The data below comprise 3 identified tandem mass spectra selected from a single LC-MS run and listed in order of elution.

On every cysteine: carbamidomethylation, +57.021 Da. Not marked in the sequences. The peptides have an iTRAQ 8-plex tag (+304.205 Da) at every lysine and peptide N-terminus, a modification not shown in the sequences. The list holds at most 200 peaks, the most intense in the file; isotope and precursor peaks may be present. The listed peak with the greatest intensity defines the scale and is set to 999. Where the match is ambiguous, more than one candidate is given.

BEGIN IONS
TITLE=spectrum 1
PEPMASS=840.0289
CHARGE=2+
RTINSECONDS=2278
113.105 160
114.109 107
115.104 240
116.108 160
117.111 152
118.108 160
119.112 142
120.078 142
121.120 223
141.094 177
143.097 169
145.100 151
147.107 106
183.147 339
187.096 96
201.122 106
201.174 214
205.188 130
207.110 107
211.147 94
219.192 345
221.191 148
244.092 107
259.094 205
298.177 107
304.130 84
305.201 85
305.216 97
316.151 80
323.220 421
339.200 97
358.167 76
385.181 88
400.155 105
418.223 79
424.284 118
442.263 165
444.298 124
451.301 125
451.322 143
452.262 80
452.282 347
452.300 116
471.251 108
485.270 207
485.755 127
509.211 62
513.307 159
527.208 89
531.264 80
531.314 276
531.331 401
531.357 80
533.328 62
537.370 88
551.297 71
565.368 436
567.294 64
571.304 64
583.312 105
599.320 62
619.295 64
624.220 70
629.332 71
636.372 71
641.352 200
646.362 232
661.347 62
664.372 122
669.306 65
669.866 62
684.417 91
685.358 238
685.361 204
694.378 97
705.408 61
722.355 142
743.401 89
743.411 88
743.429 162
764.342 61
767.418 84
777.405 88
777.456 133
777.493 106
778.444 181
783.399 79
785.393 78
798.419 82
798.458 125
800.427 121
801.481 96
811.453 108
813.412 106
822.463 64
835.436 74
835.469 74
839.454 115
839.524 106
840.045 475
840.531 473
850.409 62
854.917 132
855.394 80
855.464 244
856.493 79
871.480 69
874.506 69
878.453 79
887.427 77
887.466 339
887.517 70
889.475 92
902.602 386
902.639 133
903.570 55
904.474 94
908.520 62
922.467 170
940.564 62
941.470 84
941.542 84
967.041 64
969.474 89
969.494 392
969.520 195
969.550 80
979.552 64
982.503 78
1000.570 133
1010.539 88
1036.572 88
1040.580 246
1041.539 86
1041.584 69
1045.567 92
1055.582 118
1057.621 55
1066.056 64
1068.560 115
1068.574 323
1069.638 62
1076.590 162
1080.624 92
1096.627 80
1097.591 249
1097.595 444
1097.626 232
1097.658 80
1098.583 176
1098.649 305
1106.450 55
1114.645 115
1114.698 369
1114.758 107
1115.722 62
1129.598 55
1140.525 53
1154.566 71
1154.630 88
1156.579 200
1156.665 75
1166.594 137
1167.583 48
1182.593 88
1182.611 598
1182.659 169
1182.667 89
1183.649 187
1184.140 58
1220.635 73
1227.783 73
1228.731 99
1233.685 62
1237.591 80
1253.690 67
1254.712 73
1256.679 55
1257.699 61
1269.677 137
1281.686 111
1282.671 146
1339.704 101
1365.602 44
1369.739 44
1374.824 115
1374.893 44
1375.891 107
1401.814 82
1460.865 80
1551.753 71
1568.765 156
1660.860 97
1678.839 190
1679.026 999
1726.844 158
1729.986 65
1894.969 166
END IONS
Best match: FLPDPIQIK (very likely)
Measured neutral mass: 1678.043 Da
Labelled peaks:
113.11 → reporter
114.11 → reporter
115.10 → reporter
116.11 → reporter
117.11 → reporter
118.11 → reporter
119.11 → reporter
121.12 → reporter
305.22 → tag ion
424.28 → a1
451.32 → y1
452.28 → b1
537.37 → a2
565.37 → b2
777.46 → b4
856.49 → b5-H2O
874.51 → b5
902.60 → y5
1097.63 → b7-H2O
1097.66 → y7-NH3
1114.70 → y7
1227.78 → y8
1228.73 → b8

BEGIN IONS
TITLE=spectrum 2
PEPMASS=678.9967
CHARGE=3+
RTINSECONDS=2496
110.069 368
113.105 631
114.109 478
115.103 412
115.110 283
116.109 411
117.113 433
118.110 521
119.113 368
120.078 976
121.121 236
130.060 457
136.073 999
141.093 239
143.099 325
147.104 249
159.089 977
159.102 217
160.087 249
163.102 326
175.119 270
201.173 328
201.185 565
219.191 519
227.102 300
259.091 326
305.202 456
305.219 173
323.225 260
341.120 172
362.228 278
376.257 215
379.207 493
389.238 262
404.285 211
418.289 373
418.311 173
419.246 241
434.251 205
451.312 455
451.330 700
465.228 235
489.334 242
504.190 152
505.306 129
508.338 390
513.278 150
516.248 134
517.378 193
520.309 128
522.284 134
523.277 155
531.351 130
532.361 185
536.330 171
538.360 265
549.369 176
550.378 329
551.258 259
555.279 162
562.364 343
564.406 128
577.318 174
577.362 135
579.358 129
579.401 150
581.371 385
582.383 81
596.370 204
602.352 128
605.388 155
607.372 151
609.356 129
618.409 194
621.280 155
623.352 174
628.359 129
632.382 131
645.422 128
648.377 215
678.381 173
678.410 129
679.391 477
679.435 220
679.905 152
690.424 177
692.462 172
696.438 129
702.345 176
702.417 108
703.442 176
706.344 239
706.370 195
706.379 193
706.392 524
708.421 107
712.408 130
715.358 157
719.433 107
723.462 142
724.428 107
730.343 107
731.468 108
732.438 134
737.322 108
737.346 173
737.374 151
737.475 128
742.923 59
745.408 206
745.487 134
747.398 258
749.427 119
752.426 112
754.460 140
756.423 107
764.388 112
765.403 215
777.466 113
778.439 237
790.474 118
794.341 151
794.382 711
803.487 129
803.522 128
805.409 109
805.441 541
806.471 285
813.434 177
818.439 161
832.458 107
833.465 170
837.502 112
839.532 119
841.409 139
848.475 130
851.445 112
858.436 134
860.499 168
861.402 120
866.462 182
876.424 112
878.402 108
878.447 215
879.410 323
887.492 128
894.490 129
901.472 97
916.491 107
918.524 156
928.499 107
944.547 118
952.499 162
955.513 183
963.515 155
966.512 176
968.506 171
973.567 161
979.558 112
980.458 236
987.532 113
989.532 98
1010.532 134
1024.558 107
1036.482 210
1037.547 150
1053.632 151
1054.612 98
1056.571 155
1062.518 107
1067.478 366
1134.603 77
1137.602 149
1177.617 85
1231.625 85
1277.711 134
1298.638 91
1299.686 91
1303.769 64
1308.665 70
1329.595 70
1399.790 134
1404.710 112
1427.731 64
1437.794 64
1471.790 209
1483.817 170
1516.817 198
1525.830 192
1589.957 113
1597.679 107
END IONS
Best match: SQGEVYSWGWGDFGR (very likely)
Measured neutral mass: 2033.968 Da
Labelled peaks:
113.11 → reporter
114.11 → reporter
115.10 → reporter
115.11 → reporter
116.11 → reporter
117.11 → reporter
118.11 → reporter
119.11 → reporter
121.12 → reporter
136.07 → immonium Y
175.12 → y1
379.21 → y3
520.31 → b2
551.26 → y5
577.32 → b3
706.37 → b4
737.35 → y6
805.44 → b5
968.51 → b6
980.46 → y8
1067.48 → y9
1298.64 → b9
1329.60 → y11

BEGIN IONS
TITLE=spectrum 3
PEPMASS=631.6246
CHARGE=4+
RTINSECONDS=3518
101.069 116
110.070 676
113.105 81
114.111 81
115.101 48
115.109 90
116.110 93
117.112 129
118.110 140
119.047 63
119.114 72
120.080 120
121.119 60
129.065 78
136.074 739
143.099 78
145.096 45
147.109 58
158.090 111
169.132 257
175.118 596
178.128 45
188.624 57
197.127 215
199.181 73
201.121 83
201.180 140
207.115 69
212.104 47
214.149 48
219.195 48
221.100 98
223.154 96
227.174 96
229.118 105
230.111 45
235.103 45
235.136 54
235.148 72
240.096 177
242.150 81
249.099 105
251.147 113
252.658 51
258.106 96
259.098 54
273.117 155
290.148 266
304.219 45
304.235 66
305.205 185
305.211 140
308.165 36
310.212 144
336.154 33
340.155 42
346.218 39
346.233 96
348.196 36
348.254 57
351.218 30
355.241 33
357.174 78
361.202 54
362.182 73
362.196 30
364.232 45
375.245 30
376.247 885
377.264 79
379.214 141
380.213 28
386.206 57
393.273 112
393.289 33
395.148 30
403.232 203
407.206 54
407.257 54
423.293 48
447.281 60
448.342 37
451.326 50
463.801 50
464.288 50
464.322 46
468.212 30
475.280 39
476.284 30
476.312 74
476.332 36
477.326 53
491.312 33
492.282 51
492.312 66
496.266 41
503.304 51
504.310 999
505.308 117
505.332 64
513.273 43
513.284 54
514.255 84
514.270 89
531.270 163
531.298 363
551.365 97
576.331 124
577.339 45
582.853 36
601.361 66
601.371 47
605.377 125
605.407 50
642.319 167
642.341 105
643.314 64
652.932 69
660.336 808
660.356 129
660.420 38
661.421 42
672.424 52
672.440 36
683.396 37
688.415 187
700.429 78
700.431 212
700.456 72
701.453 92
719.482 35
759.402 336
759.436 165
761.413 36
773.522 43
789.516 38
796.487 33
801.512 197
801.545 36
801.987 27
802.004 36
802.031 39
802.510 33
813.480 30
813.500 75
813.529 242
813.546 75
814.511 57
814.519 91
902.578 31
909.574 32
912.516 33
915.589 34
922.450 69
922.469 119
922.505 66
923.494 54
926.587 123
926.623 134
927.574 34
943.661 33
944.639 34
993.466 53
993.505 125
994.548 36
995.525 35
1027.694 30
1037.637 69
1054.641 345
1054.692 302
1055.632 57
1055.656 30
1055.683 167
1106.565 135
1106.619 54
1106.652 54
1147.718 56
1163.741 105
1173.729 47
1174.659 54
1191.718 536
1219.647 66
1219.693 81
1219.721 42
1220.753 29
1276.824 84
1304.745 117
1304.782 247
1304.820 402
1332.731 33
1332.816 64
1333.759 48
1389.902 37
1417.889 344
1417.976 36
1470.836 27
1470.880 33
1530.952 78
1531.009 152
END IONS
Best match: AQPVLLQHLLLAYVEQIDR (near certain)
Measured neutral mass: 2522.469 Da
Labelled peaks:
110.07 → immonium H
113.11 → reporter
114.11 → reporter
115.10 → reporter
115.11 → reporter
116.11 → reporter
117.11 → reporter
118.11 → reporter
119.11 → reporter
121.12 → reporter
136.07 → immonium Y
158.09 → y1-NH3
169.13 → PV-CO internal
175.12 → y1
197.13 → PV internal
199.18 → LL-CO internal
227.17 → LL internal
229.12 → VE internal
242.15 → LQ internal
273.12 → y2-NH3
290.15 → y2
305.21 → tag ion
310.21 → PVL internal
348.25 → a1
364.23 → HLL internal
376.25 → b1
386.21 → y3-NH3
403.23 → y3
476.31 → a2
504.31 → b2
513.28 → y4-H2O
514.26 → y4-NH3
531.30 → y4
601.36 → b3
642.32 → y5-H2O
643.31 → y5-NH3
660.34 → y5
672.44 → a4
683.40 → b4-NH3
688.42 → PVLLQH internal
700.43 → b4
700.43 → b10-H2O²⁺
759.40 → y6
796.49 → b5-NH3
801.51 → b12²⁺
813.50 → b5
814.51 → b5+i
909.57 → b6-NH3
912.52 → y15²⁺
922.47 → y7
926.59 → b6
993.51 → y8
1037.64 → b7-NH3
1054.64 → b7
1106.57 → y9
1173.73 → b8-H2O
1191.72 → b8
1219.65 → y10
1304.78 → b9
1332.73 → y11
1417.89 → b10
1530.95 → b11

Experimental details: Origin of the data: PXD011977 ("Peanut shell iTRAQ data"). The biological source of the sample is Arachis hypogaea. Recorded for this sample: run type: fraction series; material: shell; extract: high-pH reversed-phase peptide fraction; itraq channels: mixed treatment conditions. The enzyme used for digestion was trypsin. Run on TripleTOF 5600.